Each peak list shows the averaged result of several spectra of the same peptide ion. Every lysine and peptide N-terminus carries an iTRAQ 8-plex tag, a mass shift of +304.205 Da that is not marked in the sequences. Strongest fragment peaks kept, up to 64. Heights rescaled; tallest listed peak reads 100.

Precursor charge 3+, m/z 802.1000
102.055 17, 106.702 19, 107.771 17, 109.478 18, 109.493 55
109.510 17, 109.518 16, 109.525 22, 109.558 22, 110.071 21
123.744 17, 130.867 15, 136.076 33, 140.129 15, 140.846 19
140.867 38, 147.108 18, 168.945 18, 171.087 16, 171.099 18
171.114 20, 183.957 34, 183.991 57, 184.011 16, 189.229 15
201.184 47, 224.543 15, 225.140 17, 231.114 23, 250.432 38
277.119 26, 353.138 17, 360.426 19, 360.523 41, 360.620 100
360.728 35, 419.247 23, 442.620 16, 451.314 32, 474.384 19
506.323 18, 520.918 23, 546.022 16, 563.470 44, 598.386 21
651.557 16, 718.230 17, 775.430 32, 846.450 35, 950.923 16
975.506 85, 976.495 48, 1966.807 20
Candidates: {"NLNEAEFEALLQ[Deamidated]EFK": 0.90}
Modified residues: deamidation on Q12; Formula: C95[13C]14H170N24[15N]2O34; Explained intensity: 21%; Bond coverage: 6 of 14; Residues the ladder does not order: L2-E4, F7-E13
Annotation:
- imm(E), 102.06
- b1, 419.25
- y1, 451.31
- y2, 598.39
- b4, 775.43
- b5, 846.45
- b6, 975.51
- b6 iso1, 976.50

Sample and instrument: Sample: Arabidopsis thaliana. The spectra were recorded with HCD fragmentation.